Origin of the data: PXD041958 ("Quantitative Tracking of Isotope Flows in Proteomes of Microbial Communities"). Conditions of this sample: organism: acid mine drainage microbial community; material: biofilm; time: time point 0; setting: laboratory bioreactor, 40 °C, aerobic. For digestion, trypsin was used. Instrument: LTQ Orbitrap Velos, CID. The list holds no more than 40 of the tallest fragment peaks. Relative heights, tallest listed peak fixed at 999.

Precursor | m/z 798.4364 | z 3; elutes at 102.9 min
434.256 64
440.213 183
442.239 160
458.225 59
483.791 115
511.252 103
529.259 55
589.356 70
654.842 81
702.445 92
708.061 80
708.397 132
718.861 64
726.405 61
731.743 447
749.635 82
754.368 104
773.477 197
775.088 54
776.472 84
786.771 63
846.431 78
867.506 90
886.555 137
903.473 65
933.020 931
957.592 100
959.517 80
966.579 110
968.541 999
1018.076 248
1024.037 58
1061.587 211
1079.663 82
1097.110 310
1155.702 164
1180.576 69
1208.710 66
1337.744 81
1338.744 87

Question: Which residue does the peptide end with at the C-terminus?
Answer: K (lysine).

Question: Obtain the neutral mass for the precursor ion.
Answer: With 1.00728 as the proton mass, (m/z − 1.00728) × 3 = 2392.287 Da.

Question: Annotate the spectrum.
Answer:
440.21: b5-H2O
458.23: b5
511.25: b6-H2O
529.26: b6
589.36: y5
702.45: y6
708.06: y20+++
708.40: y20+++ 13C
718.86: b14++
731.74: y21+++
754.37: b15++
773.48: y7
846.43: b17++
886.56: y8
933.02: y17++
957.59: y9
959.52: b19++
968.54: y18++
1018.08: y19++
1024.04: b20++
1061.59: y20++
1097.11: y21++

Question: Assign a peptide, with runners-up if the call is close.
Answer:
* AQ(+0.98)ASVAPTDHSLKEAIALIQ(+0.98)SLK (prob. 0.98)